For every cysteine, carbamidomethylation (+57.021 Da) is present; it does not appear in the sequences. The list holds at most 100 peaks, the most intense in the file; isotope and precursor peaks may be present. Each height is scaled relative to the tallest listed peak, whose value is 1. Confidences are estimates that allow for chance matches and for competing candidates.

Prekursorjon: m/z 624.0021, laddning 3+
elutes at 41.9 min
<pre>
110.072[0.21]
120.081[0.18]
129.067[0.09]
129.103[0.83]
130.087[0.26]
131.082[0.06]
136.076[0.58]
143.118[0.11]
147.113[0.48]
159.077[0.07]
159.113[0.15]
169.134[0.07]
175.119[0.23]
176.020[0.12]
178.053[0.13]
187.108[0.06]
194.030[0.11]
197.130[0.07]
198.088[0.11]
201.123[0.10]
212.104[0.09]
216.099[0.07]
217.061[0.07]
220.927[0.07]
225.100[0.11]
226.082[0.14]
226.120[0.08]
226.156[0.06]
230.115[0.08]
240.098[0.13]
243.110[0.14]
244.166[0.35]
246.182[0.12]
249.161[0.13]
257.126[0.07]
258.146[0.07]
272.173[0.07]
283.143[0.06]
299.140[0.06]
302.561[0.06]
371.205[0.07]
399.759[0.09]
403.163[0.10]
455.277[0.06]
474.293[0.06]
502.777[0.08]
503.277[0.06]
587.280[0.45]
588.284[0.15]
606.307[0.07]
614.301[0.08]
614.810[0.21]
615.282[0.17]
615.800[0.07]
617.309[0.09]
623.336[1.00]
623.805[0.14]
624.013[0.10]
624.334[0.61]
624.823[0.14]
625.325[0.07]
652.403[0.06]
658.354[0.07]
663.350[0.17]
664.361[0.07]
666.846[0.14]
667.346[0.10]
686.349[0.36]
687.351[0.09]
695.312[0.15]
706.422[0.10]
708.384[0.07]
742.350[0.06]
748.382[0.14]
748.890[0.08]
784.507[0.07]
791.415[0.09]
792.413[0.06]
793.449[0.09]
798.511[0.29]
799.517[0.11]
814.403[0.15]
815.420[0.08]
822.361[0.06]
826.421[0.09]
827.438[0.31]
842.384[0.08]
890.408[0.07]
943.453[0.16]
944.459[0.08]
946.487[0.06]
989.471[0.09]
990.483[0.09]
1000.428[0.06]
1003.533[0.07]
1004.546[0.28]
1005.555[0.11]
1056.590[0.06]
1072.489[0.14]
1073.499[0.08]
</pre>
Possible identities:
1) RVDSEVQEEPVKVVEK [0.99]
Modifications: none
Elemental formula: C80H136N22O29
Monoisotopic mass: 1868.9844 Da
Explained intensity: 30%
Bond coverage: 8 of 15
Organism: Tenebrio molitor
Observed mass: 1868.984 Da
Peak assignments: y1-H2O (129.10) | y1 (147.11) | b5 (587.28) | b6 (686.35) | y7 (798.51) | y1-NH3 (130.09) | b2-NH3++ (120.08) | b8 (943.45) | b7 (814.40) | b5 13C (588.28) | b9 (1072.49) | y7 13C (799.52) | y7++ (399.76) | b6 13C (687.35) | b9 13C (1073.50) | b8 13C (944.46) | a6 (658.35) | y2-H2O (258.15) | b3 (371.21) | int. PVKVVE (652.40) | y9 (1056.59) | y4 (474.29) | y8-H2O++ (455.28)

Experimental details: Species: Tenebrio molitor. The enzyme used for digestion was trypsin. Spectra were recorded on Q Exactive HF using HCD fragmentation.